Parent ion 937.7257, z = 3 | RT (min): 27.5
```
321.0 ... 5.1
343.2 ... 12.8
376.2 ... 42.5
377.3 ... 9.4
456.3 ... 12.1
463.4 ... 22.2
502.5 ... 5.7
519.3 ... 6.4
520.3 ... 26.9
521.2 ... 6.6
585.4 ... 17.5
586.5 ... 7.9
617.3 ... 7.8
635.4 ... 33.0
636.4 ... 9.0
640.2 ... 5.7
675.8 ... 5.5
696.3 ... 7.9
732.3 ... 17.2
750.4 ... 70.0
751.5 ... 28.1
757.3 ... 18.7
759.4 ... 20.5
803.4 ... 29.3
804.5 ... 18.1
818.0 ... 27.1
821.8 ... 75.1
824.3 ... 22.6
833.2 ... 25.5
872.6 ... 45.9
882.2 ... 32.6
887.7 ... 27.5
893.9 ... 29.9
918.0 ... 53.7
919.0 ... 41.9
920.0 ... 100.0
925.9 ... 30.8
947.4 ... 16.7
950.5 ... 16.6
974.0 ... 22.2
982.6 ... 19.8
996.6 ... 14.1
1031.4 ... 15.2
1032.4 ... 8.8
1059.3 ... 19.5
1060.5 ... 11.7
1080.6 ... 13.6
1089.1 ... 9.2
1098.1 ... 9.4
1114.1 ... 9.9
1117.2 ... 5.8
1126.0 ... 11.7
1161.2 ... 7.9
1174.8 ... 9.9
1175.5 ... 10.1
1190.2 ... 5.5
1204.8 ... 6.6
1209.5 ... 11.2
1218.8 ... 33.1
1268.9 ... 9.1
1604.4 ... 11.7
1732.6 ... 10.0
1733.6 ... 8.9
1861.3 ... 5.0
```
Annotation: 376.2 is y1 +K(+229.16); 463.4 is y2 +S; 520.3 is y3 +G; 635.4 is y4 +D; 750.4 is y5 +D; 821.8 is y6 +A; 950.5 is y7 +E; 1114.1 is y18 2+; 343.2 is b1 +(+229.16)-I; 456.3 is b2 +L; 585.4 is b3 +E; 757.3 is b5 +GD; 1059.3 is b8 +NGM; 1732.6 is b13; 1031.4 is b16 2+ +EEA; 1089.1 is b17 2+ +D; 1218.8 is b20 2+ +DGS; 502.5 is y3-H2O; 617.3 is y4-H2O; 732.3 is y5-H2O; 803.4 is y6-H2O; 818.0 is b13-H3PO4 2+; 882.2 is b14-H3PO4 2+; 982.6 is b16-H3PO4 2+; 1126.0 is b19-H3PO4 2+; 1209.5 is b20-H2O 2+; 1174.8 is b19 2+ or b9; 377.3 is y1 isotope; 521.2 is y3 isotope; 586.5 is b3 isotope; 636.4 is y4 isotope; 751.5 is y5 isotope; 804.5 is y6-H2O isotope; 1060.5 is b8 isotope; 1733.6 is b13 isotope
ID: (+229.16)-ILEGDNGMDS(+79.97)DM(+15.99)EEEADDGSK(+229.16) [medium, 65%]; alternatively (+229.16)-ILEGDNGM(+15.99)DS(+79.97)DMEEEADDGSK(+229.16) [very low, 35%]
Taxon: Homo sapiens

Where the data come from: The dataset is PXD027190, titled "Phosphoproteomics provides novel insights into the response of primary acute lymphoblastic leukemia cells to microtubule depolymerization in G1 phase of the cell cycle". The material is from Homo sapiens. Conditions of this sample: strain: ALL-5 primary acute lymphoblastic leukemia cells; material: cells (G1 phase, elutriated); health: acute lymphoblastic leukemia; medium: Iscove's Modified Dulbecco's Medium with supplements; extract: phosphopeptide enriched (TiO2 and Fe-NTA). Digestion enzyme: trypsin. MS/MS acquired on Orbitrap Fusion Lumos. MS2 resolution: low (0.5 m/z tolerance).